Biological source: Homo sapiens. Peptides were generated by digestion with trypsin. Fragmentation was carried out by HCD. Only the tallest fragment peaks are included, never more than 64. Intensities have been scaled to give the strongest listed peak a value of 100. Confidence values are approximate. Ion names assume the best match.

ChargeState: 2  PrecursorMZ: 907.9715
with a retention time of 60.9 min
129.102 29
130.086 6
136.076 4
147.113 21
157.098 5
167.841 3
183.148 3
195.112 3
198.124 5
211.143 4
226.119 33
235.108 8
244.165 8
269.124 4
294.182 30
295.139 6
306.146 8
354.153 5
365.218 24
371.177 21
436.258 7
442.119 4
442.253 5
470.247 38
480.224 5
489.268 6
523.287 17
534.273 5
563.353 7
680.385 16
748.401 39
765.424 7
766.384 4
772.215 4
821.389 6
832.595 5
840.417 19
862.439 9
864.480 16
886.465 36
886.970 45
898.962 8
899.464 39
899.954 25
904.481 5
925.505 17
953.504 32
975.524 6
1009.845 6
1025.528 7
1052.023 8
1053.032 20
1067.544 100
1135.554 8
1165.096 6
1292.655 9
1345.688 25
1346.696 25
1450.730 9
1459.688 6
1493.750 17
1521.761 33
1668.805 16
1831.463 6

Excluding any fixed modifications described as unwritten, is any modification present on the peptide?
Yes. What should be reported: carbamylation on the N-terminus and carbamidomethylation on C7.

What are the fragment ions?
147.113 y1
294.182 y2
365.218 y3
436.258 y4
523.287 y5
748.401 y7
862.439 y8
975.524 y9
1135.554 y10
1345.688 y12
371.177 b3
470.247 b4
680.385 b6
840.417 b7
953.504 b8
1067.544 b9
534.273 b9(2+)
1292.655 b11
1450.730 b13
1521.761 b14
1668.805 b15
129.102 y1-18
130.086 y1-17
354.153 b3-17
442.253 a4
925.505 a8
898.962 precursor-18(2+)
899.464 precursor-17(2+)
183.148 int(PL-28)
198.124 int(PQ-28)
211.143 int(PL)
226.119 int(PQ)
1346.696 y12 isotope

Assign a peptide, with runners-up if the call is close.
[Carbamyl]-GNRVPLC[Carbamidomethyl]INPQSAAFK [99%]